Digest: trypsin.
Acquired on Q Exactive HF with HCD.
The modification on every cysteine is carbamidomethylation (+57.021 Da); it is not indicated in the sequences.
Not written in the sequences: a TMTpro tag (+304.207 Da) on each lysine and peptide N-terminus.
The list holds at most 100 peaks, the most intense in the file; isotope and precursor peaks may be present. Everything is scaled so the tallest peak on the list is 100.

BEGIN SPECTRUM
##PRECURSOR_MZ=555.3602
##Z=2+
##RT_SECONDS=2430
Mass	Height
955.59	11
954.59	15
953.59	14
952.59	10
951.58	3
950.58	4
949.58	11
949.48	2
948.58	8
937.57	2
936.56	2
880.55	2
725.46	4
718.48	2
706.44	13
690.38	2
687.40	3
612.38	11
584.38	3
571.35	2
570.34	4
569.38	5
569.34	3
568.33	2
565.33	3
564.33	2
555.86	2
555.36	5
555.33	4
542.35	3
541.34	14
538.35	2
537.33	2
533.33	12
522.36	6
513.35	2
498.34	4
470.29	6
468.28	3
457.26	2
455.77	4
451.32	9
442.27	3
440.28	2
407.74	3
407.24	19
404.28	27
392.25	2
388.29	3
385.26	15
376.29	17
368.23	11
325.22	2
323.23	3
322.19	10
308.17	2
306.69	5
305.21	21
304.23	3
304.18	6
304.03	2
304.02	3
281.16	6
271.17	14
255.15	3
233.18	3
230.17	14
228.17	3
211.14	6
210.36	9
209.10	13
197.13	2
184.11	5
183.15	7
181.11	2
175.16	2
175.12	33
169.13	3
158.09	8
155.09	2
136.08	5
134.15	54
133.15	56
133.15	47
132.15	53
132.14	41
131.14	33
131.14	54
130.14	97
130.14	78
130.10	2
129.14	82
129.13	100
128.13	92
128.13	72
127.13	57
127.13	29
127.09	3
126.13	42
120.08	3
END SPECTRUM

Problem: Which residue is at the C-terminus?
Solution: R = arginine.

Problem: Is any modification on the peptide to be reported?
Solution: No modification to report.

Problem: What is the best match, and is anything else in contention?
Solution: VHAIPLR
Certainty: 0.98
Alternatives: none

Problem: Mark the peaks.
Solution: 175.12 (y1), 385.26 (y3), 498.34 (y4), 569.38 (y5), 706.44 (y6), 404.28 (b1), 541.34 (b2), 612.38 (b3), 725.46 (b4), 158.09 (y1-NH3), 271.17 (y2-NH3), 368.23 (y3-NH3), 376.29 (a1), 513.35 (a2), 584.38 (a3), 555.36 (p(2+)), 322.19 (int(HAI)), 305.21 (intact tag), 126.13 (tag reporter), 127.13 (tag reporter), 127.13 (tag reporter), 128.13 (tag reporter), 128.13 (tag reporter), 129.13 (tag reporter), 129.14 (tag reporter), 130.14 (tag reporter), 130.14 (tag reporter), 131.14 (tag reporter), 131.14 (tag reporter), 132.14 (tag reporter), 132.15 (tag reporter), 133.15 (tag reporter), 133.15 (tag reporter), 134.15 (tag reporter), 542.35 (b2 M+1), 555.86 (p(2+) M+1)

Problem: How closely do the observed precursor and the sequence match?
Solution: Theory gives m/z 555.3594; the error is then +1.5 ppm.

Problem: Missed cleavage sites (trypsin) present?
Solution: None.

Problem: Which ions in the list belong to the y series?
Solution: y1, y3, y4, y5 and y6.